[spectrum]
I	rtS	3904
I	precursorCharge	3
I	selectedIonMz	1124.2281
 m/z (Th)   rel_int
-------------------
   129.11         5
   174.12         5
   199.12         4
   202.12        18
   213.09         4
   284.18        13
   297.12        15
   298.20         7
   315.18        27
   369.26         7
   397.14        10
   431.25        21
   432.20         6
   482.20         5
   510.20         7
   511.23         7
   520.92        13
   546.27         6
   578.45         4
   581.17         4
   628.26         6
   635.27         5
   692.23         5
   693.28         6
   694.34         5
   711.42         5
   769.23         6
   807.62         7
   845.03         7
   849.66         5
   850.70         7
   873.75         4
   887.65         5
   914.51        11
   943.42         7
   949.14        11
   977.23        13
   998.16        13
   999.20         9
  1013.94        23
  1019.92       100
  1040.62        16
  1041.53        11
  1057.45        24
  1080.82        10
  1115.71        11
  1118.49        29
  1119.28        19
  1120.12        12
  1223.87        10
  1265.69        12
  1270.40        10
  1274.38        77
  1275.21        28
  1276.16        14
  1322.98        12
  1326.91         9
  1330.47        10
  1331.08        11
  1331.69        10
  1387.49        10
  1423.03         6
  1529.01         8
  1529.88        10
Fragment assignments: y26+++ at 1019.92, y21++ at 1274.38, precursor-H2O+++ at 1118.49, b3 at 315.18, y27+++ at 1057.45, y3 at 431.25, b2 at 202.12, y8 at 1040.62, b3-H2O at 297.12, y8++ at 520.92, y16++ at 998.16, y22++ at 1331.08, y8 iso1 at 1041.53, y24+++ at 949.14, y23++ at 1387.49, y26++ at 1529.01, b5-NH3 at 510.20, y24++ at 1423.03, y4 at 546.27, b7-H2O at 693.28, y3 iso1 at 432.20, b7 at 711.42, a2 at 174.12, y22+++ at 887.65, y1-H2O at 129.11, y9++ at 578.45, b6-NH3 at 581.17
Best candidate: NSLPDALLPNLLDRTPNEEIDHQNDDQRK - 90%
Chemical formula: C141H228N44O52
Calculated monoisotopic mass: 3369.6549 Da
Mass error: +2.2 ppm
Matched intensity: 57%
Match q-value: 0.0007
From protein: Dedicator of cytokinesis protein 7 (Dock7, Q8R1A4)
Precursor neutral mass: 3369.662 Da
Order not fixed by the main ion series: N1-S2, P4-D5, P9-D13, R14-I20, H22-D25, Q27-K29

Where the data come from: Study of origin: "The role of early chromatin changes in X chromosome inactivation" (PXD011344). The sample comes from Mus musculus. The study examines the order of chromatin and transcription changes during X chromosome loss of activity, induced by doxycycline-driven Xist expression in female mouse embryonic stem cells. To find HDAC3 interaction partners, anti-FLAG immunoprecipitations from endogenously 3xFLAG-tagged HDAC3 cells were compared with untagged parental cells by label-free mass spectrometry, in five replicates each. The sample: strain: TX1072 female embryonic stem cell line or derived clone; material: embryonic stem cell nuclear extract; extract: anti-FLAG immunoprecipitation, on-bead digest. Proteolytic enzyme: trypsin. MS2 spectra: HCD, acquired on Orbitrap Fusion. MS2 resolution: low (0.5 m/z tolerance).